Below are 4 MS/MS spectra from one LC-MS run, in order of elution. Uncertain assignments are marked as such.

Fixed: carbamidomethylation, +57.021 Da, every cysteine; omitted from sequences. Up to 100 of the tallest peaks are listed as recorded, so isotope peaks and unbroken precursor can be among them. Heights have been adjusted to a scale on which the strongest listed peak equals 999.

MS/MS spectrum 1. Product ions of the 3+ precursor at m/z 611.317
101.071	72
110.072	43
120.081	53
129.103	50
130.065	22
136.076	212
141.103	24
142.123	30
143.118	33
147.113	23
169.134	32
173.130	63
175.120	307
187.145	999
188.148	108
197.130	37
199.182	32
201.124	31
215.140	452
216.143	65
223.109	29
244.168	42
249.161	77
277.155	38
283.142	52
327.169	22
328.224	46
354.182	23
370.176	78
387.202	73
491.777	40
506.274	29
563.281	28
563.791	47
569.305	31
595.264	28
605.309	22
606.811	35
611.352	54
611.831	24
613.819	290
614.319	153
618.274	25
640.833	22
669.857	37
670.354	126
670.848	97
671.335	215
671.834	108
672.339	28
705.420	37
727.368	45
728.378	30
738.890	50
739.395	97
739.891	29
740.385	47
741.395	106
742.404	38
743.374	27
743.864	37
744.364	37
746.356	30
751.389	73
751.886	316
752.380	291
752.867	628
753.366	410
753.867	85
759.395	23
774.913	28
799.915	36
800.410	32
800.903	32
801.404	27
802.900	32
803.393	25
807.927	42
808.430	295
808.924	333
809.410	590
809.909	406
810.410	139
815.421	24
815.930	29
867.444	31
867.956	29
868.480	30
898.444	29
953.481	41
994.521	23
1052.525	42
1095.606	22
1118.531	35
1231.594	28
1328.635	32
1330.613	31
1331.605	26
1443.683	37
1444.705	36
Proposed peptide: no peptide assigned
Precursor neutral mass: 1830.929 Da

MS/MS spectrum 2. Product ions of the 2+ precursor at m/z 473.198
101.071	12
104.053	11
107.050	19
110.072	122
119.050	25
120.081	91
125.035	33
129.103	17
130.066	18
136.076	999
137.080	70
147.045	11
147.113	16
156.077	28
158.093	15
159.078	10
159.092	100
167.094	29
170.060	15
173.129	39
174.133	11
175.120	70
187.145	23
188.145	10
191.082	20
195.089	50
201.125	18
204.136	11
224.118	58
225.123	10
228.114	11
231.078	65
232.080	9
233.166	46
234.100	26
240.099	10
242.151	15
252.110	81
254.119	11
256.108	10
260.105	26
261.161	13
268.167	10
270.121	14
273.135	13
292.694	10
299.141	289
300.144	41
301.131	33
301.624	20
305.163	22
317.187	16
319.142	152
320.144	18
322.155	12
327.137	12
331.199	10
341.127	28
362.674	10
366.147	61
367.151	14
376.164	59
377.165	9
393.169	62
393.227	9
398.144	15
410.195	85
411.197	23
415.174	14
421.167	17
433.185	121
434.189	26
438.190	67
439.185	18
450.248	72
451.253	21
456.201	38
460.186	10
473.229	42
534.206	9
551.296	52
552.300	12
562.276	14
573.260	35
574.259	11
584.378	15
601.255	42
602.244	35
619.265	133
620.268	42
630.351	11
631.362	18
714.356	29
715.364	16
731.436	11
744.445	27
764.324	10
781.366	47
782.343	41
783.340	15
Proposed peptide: not identified
Precursor neutral mass: 944.381 Da

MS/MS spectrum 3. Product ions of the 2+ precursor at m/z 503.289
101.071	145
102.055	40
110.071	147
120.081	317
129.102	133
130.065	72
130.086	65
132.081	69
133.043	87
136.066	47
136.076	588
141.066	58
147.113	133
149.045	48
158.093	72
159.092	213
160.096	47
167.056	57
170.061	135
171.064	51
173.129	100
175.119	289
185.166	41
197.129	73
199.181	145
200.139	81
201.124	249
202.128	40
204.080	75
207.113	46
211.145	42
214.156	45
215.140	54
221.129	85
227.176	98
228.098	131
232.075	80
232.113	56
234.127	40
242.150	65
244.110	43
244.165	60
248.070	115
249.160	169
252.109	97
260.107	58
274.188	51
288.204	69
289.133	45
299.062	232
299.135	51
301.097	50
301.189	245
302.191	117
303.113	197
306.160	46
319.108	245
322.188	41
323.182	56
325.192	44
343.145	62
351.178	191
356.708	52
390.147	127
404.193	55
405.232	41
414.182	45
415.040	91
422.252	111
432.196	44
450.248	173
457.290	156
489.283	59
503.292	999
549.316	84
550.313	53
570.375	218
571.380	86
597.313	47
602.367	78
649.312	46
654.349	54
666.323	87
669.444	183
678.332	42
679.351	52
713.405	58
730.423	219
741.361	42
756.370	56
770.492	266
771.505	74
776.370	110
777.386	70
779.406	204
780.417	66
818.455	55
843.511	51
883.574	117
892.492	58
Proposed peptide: no reliable match
Precursor neutral mass: 1004.563 Da

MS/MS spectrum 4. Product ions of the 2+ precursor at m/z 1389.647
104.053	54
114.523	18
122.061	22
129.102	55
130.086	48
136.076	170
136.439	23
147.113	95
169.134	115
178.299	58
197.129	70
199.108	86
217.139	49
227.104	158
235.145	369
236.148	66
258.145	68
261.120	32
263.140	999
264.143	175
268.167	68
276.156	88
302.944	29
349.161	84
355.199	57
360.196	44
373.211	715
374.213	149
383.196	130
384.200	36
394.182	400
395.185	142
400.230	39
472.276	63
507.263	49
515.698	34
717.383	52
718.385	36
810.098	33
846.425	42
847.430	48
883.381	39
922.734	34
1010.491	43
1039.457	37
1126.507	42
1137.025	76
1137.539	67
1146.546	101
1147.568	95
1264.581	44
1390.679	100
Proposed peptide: YVMLPVADQNNCVQHYEGSTVPEK (confidence 0.90)
Molecular formula: C120H184N32O40S2
Bond coverage: 10 of 23
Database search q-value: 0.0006
Precursor neutral mass: 2777.279 Da
Assignments: 104.053 [imm. M], 129.102 [y1-H2O+], 130.086 [y1-NH3+], 136.076 [imm. Y], 147.113 [y1+], 169.134 [int. PV-CO], 197.129 [int. PV], 199.108 [int. PE-CO], 227.104 [int. PE], 235.145 [a2+], 236.148 [a2+ 13C], 258.145 [y2-H2O+], 263.140 [b2+], 264.143 [b2+ 13C], 268.167 [int. PVA], 276.156 [y2+], 355.199 [y3-H2O+], 373.211 [y3+], 374.213 [y3+ 13C], 383.196 [int. PVAD], 384.200 [int. PVAD 13C], 394.182 [b3+], 395.185 [b3+ 13C], 472.276 [y4+], 507.263 [b4+], 717.383 [y7+], 718.385 [y7+ 13C], 846.425 [y8+], 1146.546 [y10+]

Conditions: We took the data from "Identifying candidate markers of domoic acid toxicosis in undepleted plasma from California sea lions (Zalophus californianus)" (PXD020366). Organism: Zalophus californianus. Re-analysis of undepleted plasma from California sea lions with or without chronic domoic acid toxicosis, to find candidate protein markers of the disease. 31 plasma samples (14 with toxicosis, 17 without) were analysed in randomized order by label-free shotgun proteomics, with a pooled sample as technical replicate. Plasma diluted, reduced (DTT), alkylated (chloroacetamide), LysC/trypsin digested, C18 spin-column cleanup; nanoLC C18 65 min gradient on Orbitrap Fusion Lumos, positive mode, data-dependent HCD, high-resolution MS1 and MS2, label-free MS1 quantification. Protease for the digest: trypsin. The instrument used was Orbitrap Fusion Lumos.